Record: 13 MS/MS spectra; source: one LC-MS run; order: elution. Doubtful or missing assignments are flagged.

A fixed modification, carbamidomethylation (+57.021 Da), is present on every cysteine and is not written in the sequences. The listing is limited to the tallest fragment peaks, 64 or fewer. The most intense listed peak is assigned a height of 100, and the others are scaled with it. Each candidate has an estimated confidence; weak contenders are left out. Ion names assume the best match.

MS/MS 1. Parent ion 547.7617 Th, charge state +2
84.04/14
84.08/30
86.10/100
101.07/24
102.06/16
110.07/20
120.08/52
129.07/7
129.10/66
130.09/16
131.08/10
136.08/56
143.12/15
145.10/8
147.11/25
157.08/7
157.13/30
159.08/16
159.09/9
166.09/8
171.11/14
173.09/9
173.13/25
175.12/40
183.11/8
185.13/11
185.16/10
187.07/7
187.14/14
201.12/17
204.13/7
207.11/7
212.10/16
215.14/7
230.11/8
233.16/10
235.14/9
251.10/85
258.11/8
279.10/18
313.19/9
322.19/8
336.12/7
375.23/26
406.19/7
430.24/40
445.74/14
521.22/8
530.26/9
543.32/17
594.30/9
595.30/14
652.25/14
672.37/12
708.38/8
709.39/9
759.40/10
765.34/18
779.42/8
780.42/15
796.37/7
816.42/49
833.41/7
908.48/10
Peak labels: 175.12 y1 +R, 406.19 y3 +AC, 521.22 y4 +D, 652.25 y5 +M, 765.34 y6 +L, 159.08 b2 +GT, 230.11 b3 +A, 212.10 b3-H2O, 131.08 a2, 86.10 L/I immonium
Ranked matches:
1. GTAVLMDACR with an M+1 precursor: 0.90

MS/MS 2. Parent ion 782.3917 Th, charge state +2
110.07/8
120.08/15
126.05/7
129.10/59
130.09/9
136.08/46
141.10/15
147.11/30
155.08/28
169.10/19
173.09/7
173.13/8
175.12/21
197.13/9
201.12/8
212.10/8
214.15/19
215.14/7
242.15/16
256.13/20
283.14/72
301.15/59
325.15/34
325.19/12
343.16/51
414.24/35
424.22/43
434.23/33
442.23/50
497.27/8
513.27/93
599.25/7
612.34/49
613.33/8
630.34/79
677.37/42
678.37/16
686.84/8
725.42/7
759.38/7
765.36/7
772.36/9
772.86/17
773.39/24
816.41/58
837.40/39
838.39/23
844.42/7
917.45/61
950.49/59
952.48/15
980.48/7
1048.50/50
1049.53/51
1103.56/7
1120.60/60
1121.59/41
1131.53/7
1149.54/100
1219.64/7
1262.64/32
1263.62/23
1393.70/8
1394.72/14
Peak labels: 147.11 y1 +K, 434.23 y4 +SAE, 630.34 y6 +PV, 759.38 y7 +E, 816.41 y8 +G, 917.45 y9 +T, 1048.50 y10 +M, 1149.54 y11 +T, 1262.64 y12 +I, 173.09 b2 +AT, 301.15 b3 +Q, 414.24 b4 +I, 129.10 y1-H2O, 130.09 y1-NH3, 612.34 y6-H2O, 1131.53 y11-H2O, 686.84 y13-H2O(2+), 155.08 b2-H2O, 283.14 b3-H2O, 497.27 b5-H2O, 773.39 prec-NH3(2+), 197.13 internal-PV, 214.15 internal-QI-CO, 215.14 internal-IT, 242.15 internal-QI
Ranked matches:
1. ATQITMTGEPVSAEK with an M+1 precursor: 0.99

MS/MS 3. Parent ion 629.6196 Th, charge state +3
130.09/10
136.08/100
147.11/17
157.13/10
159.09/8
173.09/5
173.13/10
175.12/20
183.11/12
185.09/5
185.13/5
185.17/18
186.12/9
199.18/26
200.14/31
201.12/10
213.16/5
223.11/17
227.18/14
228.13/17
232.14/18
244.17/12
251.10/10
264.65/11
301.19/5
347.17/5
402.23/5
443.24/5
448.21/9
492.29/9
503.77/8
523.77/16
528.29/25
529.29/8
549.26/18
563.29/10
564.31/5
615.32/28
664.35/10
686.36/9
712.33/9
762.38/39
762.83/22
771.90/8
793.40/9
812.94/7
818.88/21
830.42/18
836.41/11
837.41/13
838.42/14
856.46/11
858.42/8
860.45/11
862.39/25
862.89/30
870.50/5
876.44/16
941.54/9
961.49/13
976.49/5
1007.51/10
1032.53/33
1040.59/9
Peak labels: 147.11 y1 +K, 244.17 y2 +P, 301.19 y3 +G, 402.23 y4 +T, 836.41 y8, 818.88 y15(2+), 862.39 y16(2+) +S, 251.10 b2 +YS, 130.09 y1-NH3, 223.11 a2, 136.08 Y immonium, 862.89 y16(2+) iso1
Ranked matches:
1. YSISNTAEYGDYVTGPK plus a sodium ion in place of a proton (+21.982 Da), site not determined: 0.40

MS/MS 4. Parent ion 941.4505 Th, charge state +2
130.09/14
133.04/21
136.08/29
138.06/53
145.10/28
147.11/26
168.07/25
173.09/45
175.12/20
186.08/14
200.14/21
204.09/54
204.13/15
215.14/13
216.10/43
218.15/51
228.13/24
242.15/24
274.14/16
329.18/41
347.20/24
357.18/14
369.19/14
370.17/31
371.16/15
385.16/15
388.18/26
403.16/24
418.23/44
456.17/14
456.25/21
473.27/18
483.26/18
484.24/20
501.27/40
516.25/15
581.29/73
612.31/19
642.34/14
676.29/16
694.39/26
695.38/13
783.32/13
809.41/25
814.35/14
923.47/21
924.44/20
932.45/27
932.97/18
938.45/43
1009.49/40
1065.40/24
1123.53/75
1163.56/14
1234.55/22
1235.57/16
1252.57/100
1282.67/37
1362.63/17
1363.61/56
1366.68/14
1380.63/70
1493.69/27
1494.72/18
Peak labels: 147.11 y1 +K, 218.15 y2 +A, 347.20 y3 +E, 418.23 y4 +A, 581.29 y5 +Y, 694.39 y6 +I, 809.41 y7 +D, 938.45 y8 +E, 1009.49 y9 +A, 1123.53 y10 +N, 1252.57 y11 +E, 1380.63 y12 +Q, 173.09 b2 +TA, 274.14 b3 +T, 388.18 b4 +N, 501.27 b5 +L, 130.09 y1-NH3, 200.14 y2-H2O, 329.18 y3-H2O, 1234.55 y11-H2O, 1362.63 y12-H2O, 1363.61 y12-NH3, 370.17 b4-H2O, 371.16 b4-NH3, 483.26 b5-H2O, 484.24 b5-NH3, 612.31 b6-NH3, 145.10 a2, 473.27 a5, 216.10 internal-TN, 228.13 internal-NL, 242.15 internal-LQ, 136.08 Y immonium
Ranked matches:
1. TATNLQENAEDIYAEAK with an M+1 precursor: 0.99

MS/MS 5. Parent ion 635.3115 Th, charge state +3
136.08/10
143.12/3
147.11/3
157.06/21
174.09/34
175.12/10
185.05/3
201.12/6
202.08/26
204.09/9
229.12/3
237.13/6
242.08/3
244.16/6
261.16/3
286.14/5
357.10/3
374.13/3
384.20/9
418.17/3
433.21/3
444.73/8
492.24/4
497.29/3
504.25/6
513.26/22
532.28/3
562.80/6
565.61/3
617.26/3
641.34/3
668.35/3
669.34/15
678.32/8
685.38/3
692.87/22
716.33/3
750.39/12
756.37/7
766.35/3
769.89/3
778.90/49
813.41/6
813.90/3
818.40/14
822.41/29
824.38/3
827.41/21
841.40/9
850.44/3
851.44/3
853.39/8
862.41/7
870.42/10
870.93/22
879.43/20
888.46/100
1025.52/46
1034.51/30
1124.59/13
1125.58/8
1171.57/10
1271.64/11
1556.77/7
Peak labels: none made
Ranked matches: no reliable match

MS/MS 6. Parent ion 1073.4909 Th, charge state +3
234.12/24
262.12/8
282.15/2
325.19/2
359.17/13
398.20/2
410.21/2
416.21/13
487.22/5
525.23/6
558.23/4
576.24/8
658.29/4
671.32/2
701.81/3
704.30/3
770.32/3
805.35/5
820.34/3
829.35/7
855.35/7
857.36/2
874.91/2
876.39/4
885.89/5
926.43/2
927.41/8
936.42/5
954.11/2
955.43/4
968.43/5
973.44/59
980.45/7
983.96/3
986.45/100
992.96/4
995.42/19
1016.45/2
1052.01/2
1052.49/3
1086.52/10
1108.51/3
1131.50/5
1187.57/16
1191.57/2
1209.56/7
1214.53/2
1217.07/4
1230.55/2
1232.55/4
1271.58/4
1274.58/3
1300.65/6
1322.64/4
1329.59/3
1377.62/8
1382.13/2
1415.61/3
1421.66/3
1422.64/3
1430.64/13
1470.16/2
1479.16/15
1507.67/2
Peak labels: none made
Ranked matches: none found

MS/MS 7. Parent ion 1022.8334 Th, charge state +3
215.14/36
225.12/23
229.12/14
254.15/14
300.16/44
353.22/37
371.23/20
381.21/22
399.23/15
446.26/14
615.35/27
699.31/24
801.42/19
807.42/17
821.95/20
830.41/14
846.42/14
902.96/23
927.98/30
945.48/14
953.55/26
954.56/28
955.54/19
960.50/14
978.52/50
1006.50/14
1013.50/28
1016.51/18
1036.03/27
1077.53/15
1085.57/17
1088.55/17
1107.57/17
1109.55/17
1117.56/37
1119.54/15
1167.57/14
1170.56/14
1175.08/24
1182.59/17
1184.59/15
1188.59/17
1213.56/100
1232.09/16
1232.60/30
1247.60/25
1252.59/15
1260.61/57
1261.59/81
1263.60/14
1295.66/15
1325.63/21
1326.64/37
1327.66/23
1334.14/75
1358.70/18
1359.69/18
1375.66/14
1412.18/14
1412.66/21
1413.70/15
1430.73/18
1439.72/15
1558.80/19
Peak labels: 446.26 y4, 821.95 y15(2+), 927.98 y17(2+) +PD, 978.52 y18(2+) +T, 1036.03 y19(2+) +D, 1117.56 y20(2+) +Y, 1175.08 y21(2+) +D, 1232.09 y22(2+) +N, 1260.61 y23(2+) +G, 1334.14 y24(2+) +F, 1412.18 y26(2+) +GV, 300.16 b3 +ELG, 399.23 b4 +V, 1325.63 y24-NH3(2+), 225.12 b2-H2O, 381.21 b4-H2O, 1252.59 b23-NH3(2+), 215.14 a2, 371.23 a4, 1016.51 prec-H2O(3+), 1232.60 y22(2+) iso1
Ranked matches:
1. ELGVFGNDYDTPDGTGVRDYIHVVDLAK with an M+1 precursor: 0.90

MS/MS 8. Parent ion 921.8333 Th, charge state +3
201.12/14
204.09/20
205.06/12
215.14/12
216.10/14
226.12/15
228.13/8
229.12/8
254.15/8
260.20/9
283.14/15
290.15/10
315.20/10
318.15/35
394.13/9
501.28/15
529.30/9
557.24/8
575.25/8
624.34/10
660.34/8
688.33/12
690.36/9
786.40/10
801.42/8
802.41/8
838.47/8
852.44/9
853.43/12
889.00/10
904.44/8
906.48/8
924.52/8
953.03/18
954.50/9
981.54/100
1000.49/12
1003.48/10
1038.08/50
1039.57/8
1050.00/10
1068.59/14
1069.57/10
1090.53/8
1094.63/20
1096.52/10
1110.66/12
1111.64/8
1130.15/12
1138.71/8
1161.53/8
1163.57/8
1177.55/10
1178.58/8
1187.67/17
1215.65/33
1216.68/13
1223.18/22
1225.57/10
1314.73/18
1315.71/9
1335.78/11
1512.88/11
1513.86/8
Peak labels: 260.20 y2 +IK, 1512.88 y14, 838.47 y15(2+) +Y, 889.00 y16(2+) +T, 924.52 y17(2+) +A, 953.03 y18(2+) +G, 981.54 y19(2+) +G, 1038.08 y20(2+) +L, 1094.63 y21(2+) +L, 575.25 b6, 688.33 b7 +L, 801.42 b8 +L, 557.24 b6-H2O, 660.34 a7, 228.13 internal-LGG
Ranked matches:
1. MGIADSLLGGATYSTADTVRPALQLIK with an M+1 precursor: 0.90

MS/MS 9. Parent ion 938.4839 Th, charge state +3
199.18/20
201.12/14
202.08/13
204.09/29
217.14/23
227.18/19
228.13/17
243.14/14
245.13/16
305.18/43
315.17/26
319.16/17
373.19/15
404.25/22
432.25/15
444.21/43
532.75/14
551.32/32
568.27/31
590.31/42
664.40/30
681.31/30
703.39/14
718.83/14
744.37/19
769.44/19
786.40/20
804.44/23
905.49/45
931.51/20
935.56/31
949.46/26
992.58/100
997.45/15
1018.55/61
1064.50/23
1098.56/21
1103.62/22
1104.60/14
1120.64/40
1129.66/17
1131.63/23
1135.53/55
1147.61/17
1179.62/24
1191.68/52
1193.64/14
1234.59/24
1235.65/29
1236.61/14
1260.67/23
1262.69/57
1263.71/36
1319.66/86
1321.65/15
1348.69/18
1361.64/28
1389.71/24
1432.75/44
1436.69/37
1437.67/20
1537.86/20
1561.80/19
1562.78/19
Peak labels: 305.18 y3 +GTK, 404.25 y4 +V, 551.32 y5 +F, 664.40 y6 +L, 935.56 y9 +GTI, 992.58 y10 +G, 1120.64 y11 +Q, 1191.68 y12 +A, 786.40 b8, 949.46 b9 +Y, 1064.50 b10 +D, 532.75 b10(2+), 1135.53 b11 +A, 568.27 b11(2+), 1234.59 b12 +V, 1321.65 b13 +S, 718.83 b14(2+) +D, 1103.62 y11-NH3
Ranked matches:
1. SVGKVDEAYDAVSDIAAQGGTILFVGTK with an M+2 precursor: 0.99

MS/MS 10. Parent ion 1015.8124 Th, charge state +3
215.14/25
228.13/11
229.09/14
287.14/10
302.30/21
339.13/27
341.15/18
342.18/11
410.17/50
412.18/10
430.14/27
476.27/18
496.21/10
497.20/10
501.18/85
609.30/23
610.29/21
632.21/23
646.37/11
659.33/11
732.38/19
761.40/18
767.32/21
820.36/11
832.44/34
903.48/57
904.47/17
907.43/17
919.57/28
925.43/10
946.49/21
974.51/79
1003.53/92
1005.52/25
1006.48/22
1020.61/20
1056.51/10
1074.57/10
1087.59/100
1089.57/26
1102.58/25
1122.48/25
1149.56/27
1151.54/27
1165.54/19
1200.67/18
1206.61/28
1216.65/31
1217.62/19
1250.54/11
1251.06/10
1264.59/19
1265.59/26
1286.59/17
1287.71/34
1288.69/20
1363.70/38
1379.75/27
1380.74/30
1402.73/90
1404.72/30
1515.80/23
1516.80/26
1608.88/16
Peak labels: 732.38 y6, 1003.53 y9 +GTI, 1102.58 y10 +V, 1216.65 y11 +N, 1363.70 y12 +F, 1122.48 b10
Ranked matches:
1. AIVDGEMDQYPENAFFNVGTIEDVIEK with an M+2 precursor: 0.50
2. AIVDGEMDQYPEN[Deamidated]AFFNVGTIEDVIEK with an M+1 precursor: 0.10
Deamidation and a 13C precursor both add about 1 Da.

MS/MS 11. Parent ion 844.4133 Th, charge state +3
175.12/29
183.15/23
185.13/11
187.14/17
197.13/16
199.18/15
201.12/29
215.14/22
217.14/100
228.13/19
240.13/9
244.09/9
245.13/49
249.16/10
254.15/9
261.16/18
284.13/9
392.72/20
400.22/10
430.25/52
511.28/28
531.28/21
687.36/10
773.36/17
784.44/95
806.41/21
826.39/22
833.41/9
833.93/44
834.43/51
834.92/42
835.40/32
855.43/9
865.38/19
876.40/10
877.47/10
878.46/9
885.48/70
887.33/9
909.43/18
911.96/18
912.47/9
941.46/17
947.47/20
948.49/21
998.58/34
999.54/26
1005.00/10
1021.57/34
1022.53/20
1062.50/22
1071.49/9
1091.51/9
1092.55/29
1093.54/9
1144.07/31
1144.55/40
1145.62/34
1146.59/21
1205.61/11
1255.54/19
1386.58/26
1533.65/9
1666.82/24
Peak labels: none made
Ranked matches: not identified

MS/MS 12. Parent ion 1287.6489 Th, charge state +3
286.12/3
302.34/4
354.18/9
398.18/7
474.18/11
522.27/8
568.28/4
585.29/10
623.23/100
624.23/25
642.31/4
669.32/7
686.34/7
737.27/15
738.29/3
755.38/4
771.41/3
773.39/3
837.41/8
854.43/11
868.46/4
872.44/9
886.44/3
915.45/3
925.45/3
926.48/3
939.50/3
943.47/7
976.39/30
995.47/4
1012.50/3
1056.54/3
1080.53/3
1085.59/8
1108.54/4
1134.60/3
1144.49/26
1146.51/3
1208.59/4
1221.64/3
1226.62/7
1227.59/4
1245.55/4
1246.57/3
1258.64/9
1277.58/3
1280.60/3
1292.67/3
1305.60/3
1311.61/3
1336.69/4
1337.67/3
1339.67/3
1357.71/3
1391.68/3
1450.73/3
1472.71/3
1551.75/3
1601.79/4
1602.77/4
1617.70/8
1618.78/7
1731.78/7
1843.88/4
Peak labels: 623.23 y6, 737.27 y7 +N, 976.39 y10 +PAA, 1144.49 y12 +PA, 1245.55 y13 +T, 1617.70 y16 +KED, 1843.88 y18 +II, 585.29 b6, 686.34 b7 +T, 773.39 b8 +S, 872.44 b9 +V, 943.47 b10 +A, 1357.71 b14, 1450.73 y29-NH3(2+), 568.28 b6-NH3, 669.32 b7-NH3, 755.38 b8-H2O, 854.43 b9-H2O, 925.45 b10-H2O, 1012.50 b11-H2O, 1226.62 b13-H2O, 1227.59 b13-NH3, 286.12 internal-PGM, 354.18 internal-PAAN, 474.18 internal-PGMGM, 522.27 internal-PAPAAN
Ranked matches:
1. SALQNATSVASTLLTTESAVAIIKEDTPAPAANPGMGMM with an M+1 precursor: 0.90

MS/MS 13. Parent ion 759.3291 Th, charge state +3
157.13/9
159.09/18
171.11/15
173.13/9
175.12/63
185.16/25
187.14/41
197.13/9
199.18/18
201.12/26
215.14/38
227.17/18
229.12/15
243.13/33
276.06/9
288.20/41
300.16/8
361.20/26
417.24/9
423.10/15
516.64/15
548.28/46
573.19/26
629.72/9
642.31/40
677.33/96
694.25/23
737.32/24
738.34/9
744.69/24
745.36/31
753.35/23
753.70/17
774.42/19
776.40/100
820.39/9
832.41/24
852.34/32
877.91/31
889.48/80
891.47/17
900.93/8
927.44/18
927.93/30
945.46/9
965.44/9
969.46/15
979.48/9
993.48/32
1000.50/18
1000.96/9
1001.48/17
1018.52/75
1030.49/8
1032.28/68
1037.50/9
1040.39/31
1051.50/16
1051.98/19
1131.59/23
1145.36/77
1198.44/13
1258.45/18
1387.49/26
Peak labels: 175.12 y1 +R, 288.20 y2 +I, 417.24 y3 +E, 548.28 y4 +M, 677.33 y5 +E, 776.40 y6 +V, 889.48 y7 +L, 1018.52 y8 +E, 1131.59 y9 +L, 820.39 y13(2+), 877.91 y14(2+) +D, 927.44 y15(2+) +V, 1000.96 y16(2+) +M[Oxidation], 276.06 b2 +CD, 423.10 b3 +M[Oxidation], 1032.28 b8, 1145.36 b9 +L, 1258.45 b10 +L, 1387.49 b11 +E, 1000.50 y8-H2O, 1001.48 y8-NH3, 199.18 internal-LL-CO, 201.12 internal-VE-CO, 215.14 internal-EL-CO, 227.17 internal-LL, 229.12 internal-VE, 243.13 internal-EL, 927.93 y15(2+) iso1
Ranked matches:
1. CDM[Oxidation]VDDEELLELVEMEIR with a sodium ion in place of a proton (+21.982 Da); the site is not settled: 0.90

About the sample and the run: Proteolytic enzyme: trypsin.